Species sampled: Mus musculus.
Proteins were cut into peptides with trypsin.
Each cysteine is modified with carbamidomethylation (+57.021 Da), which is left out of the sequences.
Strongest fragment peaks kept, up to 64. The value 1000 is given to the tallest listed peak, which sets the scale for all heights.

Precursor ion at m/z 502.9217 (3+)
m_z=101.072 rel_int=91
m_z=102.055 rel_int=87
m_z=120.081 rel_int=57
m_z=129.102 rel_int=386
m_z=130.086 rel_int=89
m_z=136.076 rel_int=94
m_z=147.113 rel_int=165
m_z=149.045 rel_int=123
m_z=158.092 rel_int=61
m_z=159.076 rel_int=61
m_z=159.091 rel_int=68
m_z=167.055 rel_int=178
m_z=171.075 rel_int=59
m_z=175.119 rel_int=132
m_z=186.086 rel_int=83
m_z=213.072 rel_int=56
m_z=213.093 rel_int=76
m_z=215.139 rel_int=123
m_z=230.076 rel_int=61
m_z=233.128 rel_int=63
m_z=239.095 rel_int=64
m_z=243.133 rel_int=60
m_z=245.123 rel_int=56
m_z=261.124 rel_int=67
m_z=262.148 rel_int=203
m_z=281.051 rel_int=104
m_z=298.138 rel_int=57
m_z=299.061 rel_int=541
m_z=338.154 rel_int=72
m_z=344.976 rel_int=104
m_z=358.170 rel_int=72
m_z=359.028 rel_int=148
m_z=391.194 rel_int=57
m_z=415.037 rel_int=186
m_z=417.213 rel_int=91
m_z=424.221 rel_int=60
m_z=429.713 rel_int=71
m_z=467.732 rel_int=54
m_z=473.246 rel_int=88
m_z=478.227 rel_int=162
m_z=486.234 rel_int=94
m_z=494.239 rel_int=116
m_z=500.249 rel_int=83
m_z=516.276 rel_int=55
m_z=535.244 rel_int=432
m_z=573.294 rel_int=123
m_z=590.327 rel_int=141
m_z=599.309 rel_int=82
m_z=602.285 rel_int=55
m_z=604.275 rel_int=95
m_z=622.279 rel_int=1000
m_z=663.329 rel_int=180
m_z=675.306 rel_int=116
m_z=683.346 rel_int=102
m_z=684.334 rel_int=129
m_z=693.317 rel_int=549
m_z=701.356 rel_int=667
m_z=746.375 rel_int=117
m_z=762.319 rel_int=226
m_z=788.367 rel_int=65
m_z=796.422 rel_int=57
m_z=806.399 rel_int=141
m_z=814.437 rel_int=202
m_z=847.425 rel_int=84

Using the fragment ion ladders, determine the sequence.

The uncharged mass of the precursor at m/z 502.9217 (3+) is 1505.743 Da.

y ladder, starting at 19.018 for water plus a proton, read from the C-terminus:
y1 175.119: +156.101 = R
y2 262.148: +87.029 = S
y3 391.194: +129.046 = E
y4 478.227: +87.033 = S
y5 535.244: +57.017 = G
y6 622.279: +87.035 = S
y7 693.317: +71.038 = A
y8 806.399: +113.082 = L/I
Taking the last y ion from MH+ leaves 700.35 = a gap that this step does not resolve

Start at 1.007 (a proton) and follow the b series from the N-terminus:
b? 516.276: +515.269 = a gap that this step does not resolve
b? 573.294: +57.018 = G
b? 701.356: +128.062 = Q
b? 814.437: +113.081 = L/I

Result: [515.269]GQLASGSESR, incomplete where a mass is shown. Read L as L or I.

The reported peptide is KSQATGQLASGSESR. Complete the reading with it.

515.269: KSQAT, 515.270 by calculation
Calculated mass 1505.743 Da; observed 1505.743 Da.

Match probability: 99%
Peak annotations:
mz,ion
175.119,y1
262.148,y2
391.194,y3
478.227,y4
535.244,y5
622.279,y6
693.317,y7
806.399,y8
467.732,y9(2+)
516.276,b5
573.294,b6
701.356,b7
814.437,b8
158.092,y1-NH3
245.123,y2-NH3
604.275,y6-H2O
675.306,y7-H2O
338.154,y7-H2O(2+)
683.346,b7-H2O
684.334,b7-NH3
796.422,b8-H2O
159.076,internal TG
186.086,internal GQ
358.170,internal QATG
101.072,immonium Q
102.055,immonium E